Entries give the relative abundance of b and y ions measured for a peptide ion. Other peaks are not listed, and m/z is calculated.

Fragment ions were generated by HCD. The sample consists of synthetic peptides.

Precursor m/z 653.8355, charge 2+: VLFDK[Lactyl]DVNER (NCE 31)
- 175.119 / 13 <y1+>
- 213.160 / 53 <b2+>
- 304.162 / 5 <y2+>
- 360.228 / 2 <b3+>
- 416.712 / 12 <y6++>
- 418.204 / 23 <y3+>
- 474.225 / 7 <y7++>
- 475.255 / 3 <b4+>
- 502.258 / 1 <b8++>
- 517.273 / 27 <y4+>
- 547.759 / 15 <y8++>
- 604.301 / 4 <y9++>
- 632.300 / 43 <y5+>
- 675.371 / 1 <b5+>
- 790.398 / 2 <b6+>
- 832.416 / 40 <y6+>
- 947.443 / 60 <y7+>
- 1094.511 / 100 <y8+>
- 1207.595 / 7 <y9+>

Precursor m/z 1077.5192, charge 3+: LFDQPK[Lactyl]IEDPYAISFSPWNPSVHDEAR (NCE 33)
- 175.119 / 56 <y1+>
- 261.160 / 35 <b2+>
- 375.199 / 14 <y3+>
- 376.187 / 20 <b3+>
- 627.284 / 22 <y5+>
- 813.385 / 16 <y7+>
- 910.438 / 76 <y8+>
- 914.498 / 100 <b7+>
- 1024.481 / 27 <y9+>
- 1307.613 / 47 <y11+>
- 1394.645 / 27 <y12+>
- 1628.745 / 28 <y14+>

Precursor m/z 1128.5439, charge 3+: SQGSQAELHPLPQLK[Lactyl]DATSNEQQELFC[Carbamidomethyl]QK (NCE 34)
- 216.098 / 100 <b2+>
- 273.119 / 61 <b3+>
- 938.433 / 89 <b9+>
- 1148.569 / 91 <b11+>
- 1373.681 / 75 <b13+>

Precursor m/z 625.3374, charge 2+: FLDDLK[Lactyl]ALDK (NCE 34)
- 147.113 / 21 <y1+>
- 261.160 / 27 <b2+>
- 262.140 / 18 <y2+>
- 375.224 / 21 <y3+>
- 376.187 / 4 <b3+>
- 446.261 / 33 <y4+>
- 491.214 / 4 <b4+>
- 604.298 / 7 <b5+>
- 646.377 / 30 <y5+>
- 759.461 / 17 <y6+>
- 874.488 / 24 <y7+>
- 989.515 / 100 <y8+>
- 1102.599 / 19 <y9+>

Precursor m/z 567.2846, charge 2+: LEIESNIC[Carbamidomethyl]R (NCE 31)
- 175.119 / 36 <y1+>
- 243.134 / 100 <b2+>
- 325.158 / 1 <y5++>
- 335.150 / 7 <y2+>
- 356.218 / 5 <b3+>
- 446.221 / 9 <y7++>
- 485.261 / 2 <b4+>
- 510.743 / 1 <y8++>
- 562.277 / 14 <y4+>
- 572.293 / 3 <b5+>
- 649.309 / 54 <y5+>
- 686.336 / 1 <b6+>
- 778.351 / 67 <y6+>
- 799.420 / 1 <b7+>
- 891.435 / 83 <y7+>
- 1020.478 / 15 <y8+>

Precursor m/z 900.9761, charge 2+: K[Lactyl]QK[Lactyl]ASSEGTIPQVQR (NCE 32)
- 175.119 / 9 <y1+>
- 303.178 / 8 <y2+>
- 329.182 / 37 <b2+>
- 402.246 / 10 <y3+>
- 529.298 / 31 <b3+>
- 530.305 / 9 <y4+>
- 600.335 / 16 <b4+>
- 601.312 / 4 <y11++>
- 627.357 / 100 <y5+>
- 687.367 / 1 <b5+>
- 736.889 / 4 <y13++>
- 740.441 / 6 <y6+>
- 841.489 / 3 <y7+>
- 898.510 / 28 <y8+>
- 903.442 / 2 <b7+>
- 960.463 / 2 <b8+>
- 1027.553 / 8 <y9+>
- 1114.585 / 20 <y10+>
- 1174.595 / 2 <b10+>
- 1201.617 / 27 <y11+>
- 1272.654 / 29 <y12+>
- 1472.770 / 23 <y13+>

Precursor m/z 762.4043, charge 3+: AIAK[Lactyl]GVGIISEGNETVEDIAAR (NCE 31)
- 175.119 / 31 <y1+>
- 185.128 / 38 <b2+>
- 215.642 / 1 <y4++>
- 246.156 / 26 <y2+>
- 256.166 / 10 <b3+>
- 317.193 / 38 <y3+>
- 335.200 / 1 <b7++>
- 337.677 / 1 <y6++>
- 387.211 / 1 <y7++>
- 391.742 / 1 <b8++>
- 430.277 / 42 <y4+>
- 437.735 / 2 <y8++>
- 448.284 / 5 <b9++>
- 456.282 / 19 <b4+>
- 491.800 / 4 <b10++>
- 502.256 / 3 <y9++>
- 513.303 / 19 <b5+>
- 545.304 / 43 <y5+>
- 584.832 / 2 <b12++>
- 587.789 / 1 <y11++>
- 612.372 / 25 <b6+>
- 641.854 / 1 <b13++>
- 652.310 / 1 <y12++>
- 669.393 / 30 <b7+>
- 674.347 / 100 <y6+>
- 695.826 / 1 <y13++>
- 706.375 / 3 <b14++>
- 752.368 / 1 <y14++>
- 756.899 / 3 <b15++>
- 773.415 / 66 <y7+>
- 782.477 / 40 <b8+>
- 837.421 / 2 <y16++>
- 874.463 / 73 <y8+>
- 895.561 / 16 <b9+>
- 928.468 / 1 <b18++>
- 982.593 / 3 <b10+>
- 1003.505 / 19 <y9+>
- 1015.524 / 1 <y19++>
- 1020.528 / 1 <b20++>
- 1056.047 / 1 <b21++>
- 1111.636 / 1 <b11+>
- 1117.548 / 9 <y10+>
- 1168.657 / 1 <b12+>
- 1174.570 / 25 <y11+>
- 1282.700 / 1 <b13+>
- 1303.612 / 6 <y12+>
- 1390.645 / 15 <y13+>
- 1411.743 / 1 <b14+>
- 1503.729 / 4 <y14+>
- 1673.834 / 1 <y16+>

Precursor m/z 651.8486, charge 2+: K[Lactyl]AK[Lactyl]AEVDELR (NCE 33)
- 175.119 / 26 <y1+>
- 272.160 / 36 <b2+>
- 288.203 / 18 <y2+>
- 417.246 / 16 <y3+>
- 472.277 / 48 <b3+>
- 516.272 / 10 <y8++>
- 532.273 / 13 <y4+>
- 543.314 / 4 <b4+>
- 631.341 / 21 <y5+>
- 672.356 / 2 <b5+>
- 760.384 / 42 <y6+>
- 831.421 / 95 <y7+>
- 1031.537 / 100 <y8+>
- 1102.574 / 51 <y9+>

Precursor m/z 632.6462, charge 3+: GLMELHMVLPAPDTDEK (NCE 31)
- 147.113 / 58 <y1+>
- 171.113 / 27 <b2+>
- 276.155 / 29 <y2+>
- 341.173 / 5 <b6++>
- 352.659 / 12 <y6++>
- 391.182 / 14 <y3+>
- 436.703 / 8 <y8++>
- 456.228 / 13 <b8++>
- 492.230 / 27 <y4+>
- 512.770 / 7 <b9++>
- 607.257 / 10 <y5+>
- 676.829 / 10 <y12++>
- 681.339 / 16 <b6+>
- 704.310 / 100 <y6+>
- 753.378 / 1 <b14++>
- 775.347 / 23 <y7+>
- 812.379 / 20 <b7+>
- 872.400 / 61 <y8+>
- 875.413 / 1 <b16++>
- 911.448 / 38 <b8+>
- 985.484 / 7 <y9+>
- 1024.532 / 34 <b9+>
- 1192.622 / 1 <b11+>
- 1215.593 / 1 <y11+>

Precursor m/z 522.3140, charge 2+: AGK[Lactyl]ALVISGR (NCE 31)
- 129.066 / 7 <b2+>
- 175.119 / 6 <y1+>
- 232.140 / 7 <y2+>
- 319.172 / 26 <y3+>
- 322.708 / 1 <y6++>
- 329.182 / 96 <b3+>
- 363.231 / 1 <b7++>
- 400.219 / 29 <b4+>
- 432.257 / 50 <y4+>
- 458.285 / 7 <y8++>
- 486.795 / 1 <y9++>
- 513.303 / 19 <b5+>
- 531.325 / 61 <y5+>
- 612.372 / 6 <b6+>
- 644.409 / 78 <y6+>
- 715.446 / 100 <y7+>
- 725.456 / 1 <b7+>
- 915.562 / 6 <y8+>
- 972.584 / 1 <y9+>